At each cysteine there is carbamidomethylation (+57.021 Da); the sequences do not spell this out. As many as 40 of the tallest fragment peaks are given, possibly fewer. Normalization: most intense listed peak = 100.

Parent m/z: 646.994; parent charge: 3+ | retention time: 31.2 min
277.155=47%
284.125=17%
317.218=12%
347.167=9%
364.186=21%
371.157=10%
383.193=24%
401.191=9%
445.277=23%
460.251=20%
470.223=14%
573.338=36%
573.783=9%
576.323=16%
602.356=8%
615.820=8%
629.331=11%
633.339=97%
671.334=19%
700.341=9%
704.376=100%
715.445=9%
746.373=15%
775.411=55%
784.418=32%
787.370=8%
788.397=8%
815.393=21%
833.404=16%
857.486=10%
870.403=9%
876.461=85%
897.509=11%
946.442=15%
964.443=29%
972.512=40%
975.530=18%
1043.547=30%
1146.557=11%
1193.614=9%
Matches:
1) YLSPGEVSMVTAAGMGAGIK [firm, 99%]
Chemical formula: C84H139N21O27S2
Monoisotopic mass: 1937.9591 Da
Share of listed intensity explained: 69%
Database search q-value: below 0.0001
Protein: Uncharacterized protein (MXAN_4211, Q1D4N7)
Location: 254-273
Protein's organism: Myxococcus xanthus
Measured neutral mass: 1937.960 Da
Order taken from the database: Y1-L2, P4-V7, G16-A17, G18-K20
Peak annotations:
704.376,y(8)+
633.339,y(7)+
876.461,y(10)+
775.411,y(9)+
277.155,b(2)+
964.443,b(9)+
383.193,PGEV internal
445.277,y(5)+
815.393,b(8)-H2O+
364.186,b(3)+
975.530,y(11)+
284.125,PGE internal
833.404,b(8)+
576.323,y(6)+
746.373,b(7)+
946.442,b(9)-H2O+
470.223,PGEVS internal
317.218,y(3)+
1146.557,b(11)-H2O+
371.157,SPGE internal
788.397,y(17)++

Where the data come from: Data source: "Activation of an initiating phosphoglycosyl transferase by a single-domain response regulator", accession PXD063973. Taxon: Myxococcus xanthus DK 1622. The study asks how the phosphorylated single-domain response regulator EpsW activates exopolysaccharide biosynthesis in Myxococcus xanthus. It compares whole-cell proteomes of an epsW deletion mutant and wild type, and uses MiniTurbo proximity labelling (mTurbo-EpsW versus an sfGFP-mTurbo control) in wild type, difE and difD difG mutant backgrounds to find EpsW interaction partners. Recorded for this sample: strain: DK1622 background; material: cells. Digestion protease: trypsin. Note that the data were acquired on Orbitrap Exploris 480 with HCD fragmentation.